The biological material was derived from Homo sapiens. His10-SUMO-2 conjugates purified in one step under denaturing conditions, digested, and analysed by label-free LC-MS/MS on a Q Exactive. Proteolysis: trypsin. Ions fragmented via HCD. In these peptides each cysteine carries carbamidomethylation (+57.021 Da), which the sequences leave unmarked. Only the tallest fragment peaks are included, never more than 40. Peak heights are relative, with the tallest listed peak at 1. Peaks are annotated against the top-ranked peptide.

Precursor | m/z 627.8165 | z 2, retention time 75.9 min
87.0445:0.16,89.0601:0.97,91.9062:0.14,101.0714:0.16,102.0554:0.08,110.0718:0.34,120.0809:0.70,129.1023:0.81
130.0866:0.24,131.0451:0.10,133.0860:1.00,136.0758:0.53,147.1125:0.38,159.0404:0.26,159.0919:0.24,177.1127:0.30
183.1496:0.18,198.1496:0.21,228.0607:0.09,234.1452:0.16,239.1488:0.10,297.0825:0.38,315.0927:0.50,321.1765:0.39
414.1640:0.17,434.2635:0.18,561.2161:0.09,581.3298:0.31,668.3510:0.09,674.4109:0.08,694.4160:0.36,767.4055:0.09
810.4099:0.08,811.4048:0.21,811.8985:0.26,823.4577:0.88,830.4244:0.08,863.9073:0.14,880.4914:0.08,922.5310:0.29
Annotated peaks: E immonium = 102.0554 | F immonium = 120.0809 | y1-18 = 129.1023 | y1-17 = 130.0866 | a1 = 131.0451 | y1 = 147.1125 | b1 = 159.0404 | b2-18 = 228.0607 | y2 = 234.1452 | b3-18 = 315.0927 | y3 = 321.1765 | b4-18 = 414.1640 | y4 = 434.2635 | b5 = 561.2161 | y5 = 581.3298 | y6 = 694.4160 | y7 = 823.4577 | y8 = 922.5310
Leading candidate: [+43.0058]-DSSVELFLSSK
Estimated confidence: very strong, 99%
Other candidates: none close
Molecular formula: C54H87N13O21
Mass error: +3.6 ppm
Bonds covered: 9 of 10
From protein: RNA-binding protein 12B (RBM12B, Q8IXT5)
Organism: Homo sapiens
Measured neutral mass: 1253.618 Da
Order not fixed by the main ion series: none